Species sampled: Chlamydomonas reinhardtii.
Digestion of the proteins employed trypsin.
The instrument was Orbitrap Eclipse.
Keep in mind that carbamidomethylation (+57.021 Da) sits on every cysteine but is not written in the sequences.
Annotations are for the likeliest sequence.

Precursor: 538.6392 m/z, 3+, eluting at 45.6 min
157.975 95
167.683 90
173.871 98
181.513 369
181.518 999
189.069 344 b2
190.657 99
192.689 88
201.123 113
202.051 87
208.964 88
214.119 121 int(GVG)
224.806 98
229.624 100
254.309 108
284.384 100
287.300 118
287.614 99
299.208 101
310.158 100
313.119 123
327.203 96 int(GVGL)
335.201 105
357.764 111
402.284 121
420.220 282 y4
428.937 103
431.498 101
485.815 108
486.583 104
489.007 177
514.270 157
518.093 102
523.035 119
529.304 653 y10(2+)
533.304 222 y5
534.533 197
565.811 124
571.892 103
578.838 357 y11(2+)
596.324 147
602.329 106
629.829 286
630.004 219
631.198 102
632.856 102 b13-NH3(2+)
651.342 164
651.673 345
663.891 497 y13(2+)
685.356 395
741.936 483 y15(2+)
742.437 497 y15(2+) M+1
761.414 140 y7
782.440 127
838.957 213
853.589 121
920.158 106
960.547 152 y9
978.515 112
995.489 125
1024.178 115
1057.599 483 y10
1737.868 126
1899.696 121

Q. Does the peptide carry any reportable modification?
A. No modifications to list.

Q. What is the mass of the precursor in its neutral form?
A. 1612.896 Da, from (m/z − 1.00728) × 3.

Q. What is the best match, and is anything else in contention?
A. MGVGLVPAKDIISASR (very strong, 99%)

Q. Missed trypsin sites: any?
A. Count: 1. Location: after K9.